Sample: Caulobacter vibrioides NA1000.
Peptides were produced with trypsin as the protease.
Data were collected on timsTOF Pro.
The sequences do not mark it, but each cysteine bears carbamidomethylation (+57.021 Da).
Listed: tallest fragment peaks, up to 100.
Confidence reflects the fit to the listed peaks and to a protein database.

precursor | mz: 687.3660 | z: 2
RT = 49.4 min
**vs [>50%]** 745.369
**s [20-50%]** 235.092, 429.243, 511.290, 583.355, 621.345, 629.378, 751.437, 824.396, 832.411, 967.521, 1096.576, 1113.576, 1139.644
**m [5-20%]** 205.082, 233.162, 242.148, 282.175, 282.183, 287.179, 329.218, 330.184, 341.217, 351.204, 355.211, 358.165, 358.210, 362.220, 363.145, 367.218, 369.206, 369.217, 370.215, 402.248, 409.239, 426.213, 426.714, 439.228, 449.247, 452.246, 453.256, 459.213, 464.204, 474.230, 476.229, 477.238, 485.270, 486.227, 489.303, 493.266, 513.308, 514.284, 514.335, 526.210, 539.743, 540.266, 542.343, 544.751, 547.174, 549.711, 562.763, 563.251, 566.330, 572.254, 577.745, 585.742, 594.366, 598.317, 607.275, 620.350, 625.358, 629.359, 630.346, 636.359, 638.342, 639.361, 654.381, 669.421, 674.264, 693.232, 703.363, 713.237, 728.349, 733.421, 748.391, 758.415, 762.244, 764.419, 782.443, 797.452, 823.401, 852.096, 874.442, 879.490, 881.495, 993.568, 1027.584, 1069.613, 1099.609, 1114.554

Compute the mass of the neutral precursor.
1372.717 Da, from (m/z − 1.00728) × 2.

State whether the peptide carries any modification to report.
No, none.

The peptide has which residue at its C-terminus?
Residue: glutamate (E).

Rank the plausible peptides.
* FLPALSPATLQSE [confident]

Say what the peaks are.
| m/z | ion |
|---|---|
| 233.162 | a2 |
| 235.092 | y2 |
| 358.210 | b3 |
| 363.145 | y3 |
| 429.243 | b4 |
| 459.213 | y4-17 |
| 476.229 | y4 |
| 514.335 | a5 |
| 542.343 | b5 |
| 598.317 | internal PATLQS |
| 629.359 | b6 |
| 728.349 | y7-17 |
| 745.369 | y7 |
| 797.452 | b8 |
| 832.411 | y8 |
| 993.568 | b10-18 |
| 1113.576 | y11 |
| 1139.644 | b11 |

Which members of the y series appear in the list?
y2, y3, y4, y7, y8 and y11.

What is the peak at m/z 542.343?
The ion observed at m/z 542.343 is b5. It represents the first 5 residues (FLPAL), charge 1+.

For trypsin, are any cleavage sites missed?
None present.